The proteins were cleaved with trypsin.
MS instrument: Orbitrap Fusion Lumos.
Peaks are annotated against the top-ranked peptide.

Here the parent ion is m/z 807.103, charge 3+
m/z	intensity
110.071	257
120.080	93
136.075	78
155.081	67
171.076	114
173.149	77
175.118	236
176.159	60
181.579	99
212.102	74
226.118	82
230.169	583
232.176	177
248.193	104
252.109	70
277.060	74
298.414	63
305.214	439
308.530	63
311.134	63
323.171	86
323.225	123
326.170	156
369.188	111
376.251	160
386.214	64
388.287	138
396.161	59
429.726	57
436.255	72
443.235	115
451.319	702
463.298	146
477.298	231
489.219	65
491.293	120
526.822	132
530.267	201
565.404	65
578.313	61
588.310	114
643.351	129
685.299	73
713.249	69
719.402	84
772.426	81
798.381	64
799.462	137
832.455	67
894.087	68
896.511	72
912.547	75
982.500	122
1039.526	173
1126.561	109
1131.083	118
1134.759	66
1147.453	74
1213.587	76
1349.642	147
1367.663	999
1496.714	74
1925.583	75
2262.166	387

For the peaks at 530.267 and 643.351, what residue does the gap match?
Taking the difference yields 113.084, in agreement with leucine or isoleucine (L/I), residue mass 113.084.

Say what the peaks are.
175.118: y1 | 212.102: GPG internal | 305.214: tag ion | 369.188: y4-NH3 | 386.214: y4 | 443.235: y5 | 463.298: a1 | 491.293: b1 | 526.822: b3++ | 530.267: y6 | 643.351: y7 | 719.402: b8++ | 982.500: y10 | 1039.526: y11 | 1126.561: y12 | 1213.587: y13 | 1349.642: y15-H2O | 1367.663: y15 | 1496.714: y16

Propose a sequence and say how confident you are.
[+304.2071]-WK[+304.2071]EPGSSGPQNLSGPGGR, secure

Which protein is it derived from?
Nonsense-mediated mRNA decay factor SMG9 (Smg9, Q9DB90), residues 20 to 37.

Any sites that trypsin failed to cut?
Count: 1. Location: after K2.

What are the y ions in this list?
y1, y4, y5, y6, y7, y10, y11, y12, y13, y15 and y16.

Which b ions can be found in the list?
b1, b3 and b8.